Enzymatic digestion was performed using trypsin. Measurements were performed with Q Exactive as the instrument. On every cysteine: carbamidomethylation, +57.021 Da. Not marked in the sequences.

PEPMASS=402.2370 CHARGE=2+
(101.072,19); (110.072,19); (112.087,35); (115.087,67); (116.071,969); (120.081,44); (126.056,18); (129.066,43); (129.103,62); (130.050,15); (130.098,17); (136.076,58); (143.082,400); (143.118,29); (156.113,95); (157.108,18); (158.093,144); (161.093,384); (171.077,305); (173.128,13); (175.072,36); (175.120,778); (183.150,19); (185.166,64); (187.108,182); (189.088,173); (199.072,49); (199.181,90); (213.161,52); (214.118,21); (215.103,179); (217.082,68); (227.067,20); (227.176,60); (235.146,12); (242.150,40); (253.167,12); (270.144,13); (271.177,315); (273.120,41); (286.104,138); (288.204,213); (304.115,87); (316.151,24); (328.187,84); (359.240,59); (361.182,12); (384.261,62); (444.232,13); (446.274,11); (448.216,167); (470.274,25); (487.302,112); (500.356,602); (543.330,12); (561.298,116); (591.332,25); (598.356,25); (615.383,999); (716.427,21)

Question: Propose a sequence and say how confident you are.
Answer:
#1 STDVILR | 99%

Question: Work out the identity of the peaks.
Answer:
112.087 immonium R-NH3
157.108 y1-H2O
158.093 y1-NH3
161.093 a2
171.077 b2-H2O
175.120 y1
185.166 int VI-CO
187.108 int DV-CO
189.088 b2
199.072 int TD-H2O
199.181 int IL-CO
213.161 int VI
215.103 int DV
217.082 int TD
227.176 int IL
271.177 y2-NH3
286.104 b3-H2O
288.204 y2
304.115 b3
316.151 int TDV
328.187 int DVI
384.261 y3-NH3
500.356 y4
598.356 y5-NH3
615.383 y5
716.427 y6
Apparently also in the isolation window: AGLLSADR [z=2] - b2 129.066, b3 242.150, y3 361.182, y4 448.216, y5 561.298